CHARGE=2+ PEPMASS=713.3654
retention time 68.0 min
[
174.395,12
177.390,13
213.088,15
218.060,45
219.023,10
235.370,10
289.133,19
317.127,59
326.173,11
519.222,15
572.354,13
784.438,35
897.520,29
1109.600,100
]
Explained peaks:
572.354	y5
784.438	y7
897.520	y8
1109.600	y10
218.060	b2
317.127	b3
289.133	a3
213.088	PD internal
326.173	PDL internal
Likeliest peptide: C(+57.02)GVPDLPDVLNAR
How sure: 0.90
Mods: carbamidomethylation on C1 | Chemical formula: C60H100N18O20S | Source protein: Stromelysin-3 (Mmp11, Q02853) | Protein's organism: Mus musculus | Stretches of unproven order: C1-G2, P4-D5, P7-D8, V9-R13

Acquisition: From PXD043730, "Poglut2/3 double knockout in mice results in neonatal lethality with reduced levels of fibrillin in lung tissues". The sample comes from Mus musculus. For digestion, trypsin was used. For these measurements the instrument was Q Exactive and fragmentation was done by HCD.